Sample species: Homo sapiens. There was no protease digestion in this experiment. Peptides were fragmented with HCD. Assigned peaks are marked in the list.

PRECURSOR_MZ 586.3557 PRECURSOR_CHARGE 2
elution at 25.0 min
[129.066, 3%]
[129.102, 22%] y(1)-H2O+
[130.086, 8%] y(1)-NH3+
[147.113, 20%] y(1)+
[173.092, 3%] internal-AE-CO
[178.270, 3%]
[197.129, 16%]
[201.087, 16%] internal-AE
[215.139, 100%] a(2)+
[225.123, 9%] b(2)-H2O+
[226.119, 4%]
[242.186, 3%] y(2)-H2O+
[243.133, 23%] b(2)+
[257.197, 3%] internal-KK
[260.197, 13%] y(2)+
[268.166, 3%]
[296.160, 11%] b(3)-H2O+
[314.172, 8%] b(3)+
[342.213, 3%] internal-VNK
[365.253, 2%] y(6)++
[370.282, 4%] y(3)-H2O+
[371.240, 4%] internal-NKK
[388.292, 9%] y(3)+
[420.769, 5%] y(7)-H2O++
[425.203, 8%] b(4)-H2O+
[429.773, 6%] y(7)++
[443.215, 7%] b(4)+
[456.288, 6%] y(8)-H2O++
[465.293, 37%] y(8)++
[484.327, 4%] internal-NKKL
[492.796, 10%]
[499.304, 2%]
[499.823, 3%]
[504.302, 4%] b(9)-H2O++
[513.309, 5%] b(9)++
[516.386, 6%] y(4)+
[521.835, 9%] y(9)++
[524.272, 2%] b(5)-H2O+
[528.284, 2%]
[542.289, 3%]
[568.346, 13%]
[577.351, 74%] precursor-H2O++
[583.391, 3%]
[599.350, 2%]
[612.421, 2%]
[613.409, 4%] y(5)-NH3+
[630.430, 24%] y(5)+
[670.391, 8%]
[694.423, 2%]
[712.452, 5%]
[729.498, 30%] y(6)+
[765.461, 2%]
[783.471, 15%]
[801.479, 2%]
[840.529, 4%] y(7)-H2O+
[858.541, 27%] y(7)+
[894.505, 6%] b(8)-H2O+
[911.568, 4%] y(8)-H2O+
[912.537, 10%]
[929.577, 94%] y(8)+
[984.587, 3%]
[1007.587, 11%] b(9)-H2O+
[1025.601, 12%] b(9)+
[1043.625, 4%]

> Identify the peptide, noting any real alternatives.
EIAEVNKKLK
P(correct): 0.99

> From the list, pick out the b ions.
b2, b3, b4 and b9.

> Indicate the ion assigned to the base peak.
m/z: 215.139 | Ion: a(2)+ | Description: the first 2 residues (EI), charge 1+, minus CO

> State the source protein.
Mediator of RNA polymerase II transcription subunit 30 (MED30, Q96HR3), residues 141 to 150.

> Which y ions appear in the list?
y1, y2, y3, y4, y5, y6, y7, y8 and y9.